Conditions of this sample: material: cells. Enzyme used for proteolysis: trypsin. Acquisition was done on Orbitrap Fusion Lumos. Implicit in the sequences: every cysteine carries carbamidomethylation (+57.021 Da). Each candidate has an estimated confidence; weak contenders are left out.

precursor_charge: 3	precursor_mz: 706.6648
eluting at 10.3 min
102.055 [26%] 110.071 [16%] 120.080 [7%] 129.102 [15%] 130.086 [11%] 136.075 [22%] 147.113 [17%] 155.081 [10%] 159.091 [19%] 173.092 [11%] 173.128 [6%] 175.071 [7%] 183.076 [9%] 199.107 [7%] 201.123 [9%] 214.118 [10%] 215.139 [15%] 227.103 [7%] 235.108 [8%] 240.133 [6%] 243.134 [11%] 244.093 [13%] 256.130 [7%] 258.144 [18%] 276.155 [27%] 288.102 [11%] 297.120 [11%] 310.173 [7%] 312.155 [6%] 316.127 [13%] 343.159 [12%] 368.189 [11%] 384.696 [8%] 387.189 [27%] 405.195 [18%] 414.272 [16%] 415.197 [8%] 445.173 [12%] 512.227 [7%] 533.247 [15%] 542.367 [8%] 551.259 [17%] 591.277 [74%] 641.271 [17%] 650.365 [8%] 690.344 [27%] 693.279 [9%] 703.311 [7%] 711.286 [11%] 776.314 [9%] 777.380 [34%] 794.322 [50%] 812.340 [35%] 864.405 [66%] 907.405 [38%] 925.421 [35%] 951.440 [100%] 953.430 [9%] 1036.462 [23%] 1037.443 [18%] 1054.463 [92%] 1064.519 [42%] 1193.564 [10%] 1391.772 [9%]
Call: EANVHCTLELSSSVWEEK - firm
Mods: only the fixed ones
Calculated mass: 2116.9735 Da
Error: -0.5 ppm
Explained intensity: 82%
Bonds covered: 13 of 17
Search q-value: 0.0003
Ion assignments: y1 147.113 | y2 276.155 | y3 405.195 | y4 591.277 | y5 690.344 | y6 777.380 | y7 864.405 | y8 951.440 | y9 1064.519 | y10 1193.564 | b5 551.259 | b6 711.286 | b7 812.340 | b8 925.421 | b9 1054.463 | y1-H2O 129.102 | y1-NH3 130.086 | y2-H2O 258.144 | y3-H2O 387.189 | b2-H2O 183.076 | b3-H2O 297.120 | b5-H2O 533.247 | b6-H2O 693.279 | b7-H2O 794.322 | b8-H2O 907.405 | b9-H2O 1036.462 | b9-NH3 1037.443 | a1 102.055 | a2 173.092 | internal-LS-CO 173.128 | internal-SS 175.071 | internal-LS 201.123 | internal-NV 214.118 | internal-TL 215.139 | internal-LE 243.134 | internal-WE 316.127 | internal-VWE 415.197 | internal-WEE 445.173 | internal-HCTL 512.227 | imm. H 110.071 | imm. W 159.091